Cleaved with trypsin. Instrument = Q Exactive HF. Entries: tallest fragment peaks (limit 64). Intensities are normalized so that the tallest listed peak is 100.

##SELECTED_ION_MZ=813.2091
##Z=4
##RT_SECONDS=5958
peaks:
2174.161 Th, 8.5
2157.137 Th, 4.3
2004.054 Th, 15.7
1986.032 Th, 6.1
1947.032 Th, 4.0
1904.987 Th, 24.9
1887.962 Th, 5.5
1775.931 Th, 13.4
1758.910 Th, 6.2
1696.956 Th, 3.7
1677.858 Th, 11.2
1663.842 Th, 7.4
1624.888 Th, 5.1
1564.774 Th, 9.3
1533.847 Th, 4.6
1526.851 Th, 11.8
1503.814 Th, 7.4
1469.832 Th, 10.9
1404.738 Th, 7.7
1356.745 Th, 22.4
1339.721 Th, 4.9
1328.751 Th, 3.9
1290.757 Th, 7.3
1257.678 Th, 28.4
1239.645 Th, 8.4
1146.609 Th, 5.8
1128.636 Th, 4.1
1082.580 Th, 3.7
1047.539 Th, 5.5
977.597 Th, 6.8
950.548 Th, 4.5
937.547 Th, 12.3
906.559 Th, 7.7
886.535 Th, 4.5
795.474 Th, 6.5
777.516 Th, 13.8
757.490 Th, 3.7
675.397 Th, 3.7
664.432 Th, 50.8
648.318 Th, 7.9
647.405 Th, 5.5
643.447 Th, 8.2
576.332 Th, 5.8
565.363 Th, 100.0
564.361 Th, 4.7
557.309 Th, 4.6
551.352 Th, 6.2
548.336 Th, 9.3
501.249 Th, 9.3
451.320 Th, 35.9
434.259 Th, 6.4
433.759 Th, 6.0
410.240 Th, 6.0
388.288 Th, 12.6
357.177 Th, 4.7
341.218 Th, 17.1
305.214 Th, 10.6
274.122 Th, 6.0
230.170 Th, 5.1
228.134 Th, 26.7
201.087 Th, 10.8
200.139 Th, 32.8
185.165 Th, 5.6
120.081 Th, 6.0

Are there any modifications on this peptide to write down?
Yes. Mods: carbamidomethylation on C4, a TMTpro tag on K8 and a TMTpro tag on K23.

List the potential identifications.
NILC(+57.02)FPIK(+304.21)NENQEVIGVAELVNK(+304.21), 0.99

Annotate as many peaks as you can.
- 120.081: Imm-F
- 200.139: a2
- 201.087: int AE
- 228.134: b2
- 274.122: int LC(+57.02)
- 305.214: whole tag
- 341.218: b3
- 357.177: int QEV
- 451.320: y1
- 501.249: b4
- 548.336: y2-NH3
- 565.363: y2
- 643.447: int PIK(+304.21)
- 647.405: y3-NH3
- 648.318: b5
- 664.432: y3
- 757.490: int PIK(+304.21)N
- 777.516: y4
- 886.535: int PIK(+304.21)NE
- 906.559: y5
- 977.597: y6
- 1290.757: b8
- 1533.847: b10
- 1758.910: b12-NH3
- 1775.931: b12
- 1887.962: b13-NH3
- 1904.987: b13
- 1986.032: b14-H2O
- 2004.054: b14
- 2157.137: b16-NH3
- 2174.161: b16

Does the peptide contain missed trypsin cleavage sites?
1 in total, after K8.

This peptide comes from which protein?
cGMP-dependent 3',5'-cyclic phosphodiesterase (Pde2a, Q01062), residues 489 to 511.

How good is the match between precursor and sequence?
The calculated m/z is 813.2095, so the error is -0.5 ppm.